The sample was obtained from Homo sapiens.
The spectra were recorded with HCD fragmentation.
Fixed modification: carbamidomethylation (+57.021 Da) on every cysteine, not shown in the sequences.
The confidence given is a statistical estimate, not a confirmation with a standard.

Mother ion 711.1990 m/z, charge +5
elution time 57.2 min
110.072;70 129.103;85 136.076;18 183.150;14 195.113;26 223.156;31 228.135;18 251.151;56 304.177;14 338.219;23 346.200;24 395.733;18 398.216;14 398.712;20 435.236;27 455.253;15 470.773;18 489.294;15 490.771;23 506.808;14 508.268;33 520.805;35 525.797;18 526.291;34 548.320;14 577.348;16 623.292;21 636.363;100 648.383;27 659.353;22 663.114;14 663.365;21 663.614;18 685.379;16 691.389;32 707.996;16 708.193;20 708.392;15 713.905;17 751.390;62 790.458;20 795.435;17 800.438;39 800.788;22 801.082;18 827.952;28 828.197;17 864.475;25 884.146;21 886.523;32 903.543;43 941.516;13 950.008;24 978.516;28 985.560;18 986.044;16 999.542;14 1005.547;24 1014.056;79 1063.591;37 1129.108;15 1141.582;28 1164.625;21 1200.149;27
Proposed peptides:
1. KVQPTHVIHLAAMVGGLFRNIKYNLDFWRK, very high
Chemical formula: C166H259N47O38S; Error: +2.4 ppm; Matched intensity: 66%; Bonds covered: 15 of 29; From protein: GDP-L-fucose synthase (GFUS, Q13630); Species: Homo sapiens; Order taken from the database: K1-H6, G15-K22, W28-K30
Fragment ions: 489.294 = y3, 636.363 = y4, 751.390 = y5, 864.475 = y6, 978.516 = y7, 1141.582 = y8, 1014.056 = y16^2, 1063.591 = y17^2, 1129.108 = y18^2, 1164.625 = y19^2, 1200.149 = y20^2, 800.438 = y20^3, 691.389 = b6, 346.200 = b6^2, 790.458 = b7, 395.733 = b7^2, 903.543 = b8, 520.805 = b9^2, 577.348 = b10^2, 648.383 = b12^2, 713.905 = b13^2, 129.103 = y1-18, 1005.547 = y16-17^2, 338.219 = b3-18, 886.523 = b8-17, 223.156 = internal IH-28, 228.135 = internal VQ, 251.151 = internal IH, 304.177 = internal FR, 435.236 = internal PTHV, 548.320 = internal PTHVI, 685.379 = internal PTHVIH, 110.072 = imm. H, 136.076 = imm. Y